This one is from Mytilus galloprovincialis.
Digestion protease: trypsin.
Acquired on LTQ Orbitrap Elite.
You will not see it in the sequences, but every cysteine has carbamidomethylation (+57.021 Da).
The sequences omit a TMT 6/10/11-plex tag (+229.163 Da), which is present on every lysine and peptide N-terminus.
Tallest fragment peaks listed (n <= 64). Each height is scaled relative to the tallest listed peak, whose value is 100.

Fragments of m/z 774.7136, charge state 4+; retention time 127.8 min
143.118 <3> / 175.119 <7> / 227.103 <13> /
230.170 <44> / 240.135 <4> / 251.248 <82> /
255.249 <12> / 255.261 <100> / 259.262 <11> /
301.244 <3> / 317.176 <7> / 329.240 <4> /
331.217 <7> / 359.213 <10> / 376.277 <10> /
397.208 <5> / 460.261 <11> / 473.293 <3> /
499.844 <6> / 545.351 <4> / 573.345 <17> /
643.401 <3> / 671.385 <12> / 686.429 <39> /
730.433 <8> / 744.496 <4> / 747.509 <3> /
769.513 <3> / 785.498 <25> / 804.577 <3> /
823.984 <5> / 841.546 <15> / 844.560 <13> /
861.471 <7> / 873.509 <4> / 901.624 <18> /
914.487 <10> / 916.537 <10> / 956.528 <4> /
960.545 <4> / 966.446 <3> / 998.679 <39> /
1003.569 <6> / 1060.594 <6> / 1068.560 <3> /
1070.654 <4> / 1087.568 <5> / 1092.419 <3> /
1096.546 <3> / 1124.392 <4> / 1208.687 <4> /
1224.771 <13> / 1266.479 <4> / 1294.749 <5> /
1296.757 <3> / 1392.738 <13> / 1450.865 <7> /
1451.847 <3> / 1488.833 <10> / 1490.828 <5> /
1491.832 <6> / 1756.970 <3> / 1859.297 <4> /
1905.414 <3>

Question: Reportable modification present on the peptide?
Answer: No, none.

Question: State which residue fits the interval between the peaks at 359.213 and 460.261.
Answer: That is a gap of 101.048, so it matches threonine (T) (residue mass 101.048).

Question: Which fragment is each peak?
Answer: 376.277 is y1; 804.577 is y3; 901.624 is y4; 998.679 is y5; 499.844 is y5++; 1224.771 is y7; 1450.865 is y9; 359.213 is b1; 460.261 is b2; 573.345 is b3; 686.429 is b4; 785.498 is b5; 916.537 is b6; 1003.569 is b7; 1060.594 is b8; 331.217 is a1; 545.351 is a3; 643.401 is internal GLKD; 230.170 is tag ion

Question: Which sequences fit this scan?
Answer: ETLLVMSGLKDPEPEPPAKK - 0.99

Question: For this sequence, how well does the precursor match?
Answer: We calculate m/z 774.7104, so the error is +4.2 ppm.

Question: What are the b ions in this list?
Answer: b1, b2, b3, b4, b5, b6, b7 and b8.

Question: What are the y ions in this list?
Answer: y1, y3, y4, y5, y7 and y9.

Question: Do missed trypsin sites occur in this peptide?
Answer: The peptide has 2, after K10 and K19.